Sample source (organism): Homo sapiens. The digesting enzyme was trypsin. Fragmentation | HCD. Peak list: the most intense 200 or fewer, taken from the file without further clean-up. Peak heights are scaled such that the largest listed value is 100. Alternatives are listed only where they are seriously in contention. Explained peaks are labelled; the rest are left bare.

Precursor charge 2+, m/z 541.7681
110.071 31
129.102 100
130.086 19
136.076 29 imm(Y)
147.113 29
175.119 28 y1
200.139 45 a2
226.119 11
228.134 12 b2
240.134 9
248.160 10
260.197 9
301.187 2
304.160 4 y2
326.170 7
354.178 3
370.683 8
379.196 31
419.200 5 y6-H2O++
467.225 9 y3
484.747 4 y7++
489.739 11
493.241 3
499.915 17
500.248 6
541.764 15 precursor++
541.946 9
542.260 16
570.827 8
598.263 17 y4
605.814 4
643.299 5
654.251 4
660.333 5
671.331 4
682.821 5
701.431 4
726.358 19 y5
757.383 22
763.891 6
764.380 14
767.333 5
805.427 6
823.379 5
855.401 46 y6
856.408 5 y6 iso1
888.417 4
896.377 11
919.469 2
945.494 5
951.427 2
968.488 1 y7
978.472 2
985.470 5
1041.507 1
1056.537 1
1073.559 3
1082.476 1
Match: NIEKMYER
Conf.: confident, 99%
Alternative assignments: nothing close
Mods: none | Chemical formula: C46H75N13O15S | Precursor mass error: -0.9 ppm | Cleavages seen: 7 of 7 | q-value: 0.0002 | Source protein: DNA-dependent protein kinase catalytic subunit (PRKDC, P78527) | Position in protein: 3605-3612 | Organism: Homo sapiens